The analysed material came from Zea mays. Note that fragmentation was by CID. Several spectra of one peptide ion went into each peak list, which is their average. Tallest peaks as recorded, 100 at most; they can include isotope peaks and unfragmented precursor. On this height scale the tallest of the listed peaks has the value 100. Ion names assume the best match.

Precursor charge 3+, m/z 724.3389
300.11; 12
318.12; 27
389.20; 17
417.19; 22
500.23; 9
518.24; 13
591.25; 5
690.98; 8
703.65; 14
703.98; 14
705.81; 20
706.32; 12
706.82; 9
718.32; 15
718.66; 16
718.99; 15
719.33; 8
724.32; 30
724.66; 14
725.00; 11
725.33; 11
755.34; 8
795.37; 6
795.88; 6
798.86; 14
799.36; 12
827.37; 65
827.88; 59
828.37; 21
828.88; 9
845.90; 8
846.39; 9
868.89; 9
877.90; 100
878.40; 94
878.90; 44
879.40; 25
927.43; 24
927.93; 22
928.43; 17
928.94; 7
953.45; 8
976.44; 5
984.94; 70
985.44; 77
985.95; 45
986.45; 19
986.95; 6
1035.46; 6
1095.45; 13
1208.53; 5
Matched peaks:
- 591.25: y5
- 1095.45: y9
- 1208.53: y10 +I
- 705.81: y12(2+) +TT
- 755.34: y13(2+) +V
- 798.86: y14(2+) +S
- 827.37: y15(2+) +G
- 877.90: y16(2+) +T
- 927.43: y17(2+) +V
- 984.94: y18(2+) +D
- 1035.46: y19(2+) +T
- 318.12: b3 +TTD
- 417.19: b4 +V
- 518.24: b5 +T
- 795.37: y15-CH4SO(2+)
- 845.90: y16-CH4SO(2+)
- 868.89: y16-H2O(2+)
- 300.11: b3-H2O
- 500.23: b5-H2O
- 389.20: a4
- 718.32: parent-H2O(3+)
- 724.32: parent(3+)
- 706.32: y12(2+) M+1
- 706.82: y12(2+) M+2
- 718.66: parent-H2O(3+) M+1
- 718.99: parent-H2O(3+) M+2
- 719.33: parent-H2O(3+) M+3
- 724.66: parent(3+) M+1
- 725.00: parent(3+) M+2
- 725.33: parent(3+) M+3
- 795.88: y15-CH4SO(2+) M+1
- 799.36: y14(2+) M+1
- 827.88: y15(2+) M+1
- 828.37: y15(2+) M+2
- 828.88: y15(2+) M+3
- 846.39: y16-CH4SO(2+) M+1
- 878.40: y16(2+) M+1
- 878.90: y16(2+) M+2
- 879.40: y16(2+) M+3
- 927.93: y17(2+) M+1
- 928.43: y17(2+) M+2
- 928.94: y17(2+) M+3
- 985.44: y18(2+) M+1
- 985.95: y18(2+) M+2
- 986.45: y18(2+) M+3
Top candidate: TTDVTGSVTTIM(ox)NDKDEEAK 99%
Modified residues: oxidation on M12
Formula: C87H147N23O39S
Theoretical neutral mass: 2169.9947 Da
Intensity explained: 95%
Bonds covered: 11 of 19
Residues whose order the peaks leave open: M12-K15, D16-K20